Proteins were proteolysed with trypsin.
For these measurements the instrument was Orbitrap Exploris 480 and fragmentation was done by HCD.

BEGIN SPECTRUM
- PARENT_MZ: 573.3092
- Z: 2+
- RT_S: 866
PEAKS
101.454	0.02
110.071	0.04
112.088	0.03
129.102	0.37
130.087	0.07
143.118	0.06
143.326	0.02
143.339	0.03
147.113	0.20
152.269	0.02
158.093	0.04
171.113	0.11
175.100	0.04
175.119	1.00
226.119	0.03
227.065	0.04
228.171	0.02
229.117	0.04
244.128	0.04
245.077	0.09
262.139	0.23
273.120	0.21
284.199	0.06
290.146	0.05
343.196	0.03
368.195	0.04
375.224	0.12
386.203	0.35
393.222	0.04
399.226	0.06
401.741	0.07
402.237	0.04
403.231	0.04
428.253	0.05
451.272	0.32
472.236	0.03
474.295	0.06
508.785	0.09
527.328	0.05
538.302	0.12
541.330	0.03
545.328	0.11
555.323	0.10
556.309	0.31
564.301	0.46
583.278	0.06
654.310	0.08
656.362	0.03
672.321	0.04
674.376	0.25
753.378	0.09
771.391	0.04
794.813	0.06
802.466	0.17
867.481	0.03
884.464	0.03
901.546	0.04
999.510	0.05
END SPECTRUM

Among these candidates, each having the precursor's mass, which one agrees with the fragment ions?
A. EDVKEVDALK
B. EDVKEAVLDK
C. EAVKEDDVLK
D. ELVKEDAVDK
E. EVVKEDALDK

Option B.

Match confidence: 99%
Matched peaks: 129.102 y1-18, 130.087 y1-17, 143.118 internal AV-28, 147.113 y1, 171.113 internal AV, 227.065 b2-18, 228.171 internal VK, 229.117 internal LD, 244.128 y2-18, 245.077 b2, 262.139 y2, 284.199 internal AVL, 343.196 internal DVK, 375.224 y3, 386.203 b7(2+), 393.222 y7-17(2+), 399.226 internal AVLD, 401.741 y7(2+), 428.253 internal VKEA, 451.272 y8(2+), 472.236 b4, 474.295 y4, 508.785 y9(2+), 527.328 y5-18, 545.328 y5, 564.301 p-18(2+), 583.278 b5-18, 654.310 b6-18, 656.362 y6-18, 672.321 b6, 674.376 y6, 753.378 b7-18, 771.391 b7, 802.466 y7, 884.464 b8, 901.546 y8, 999.510 b9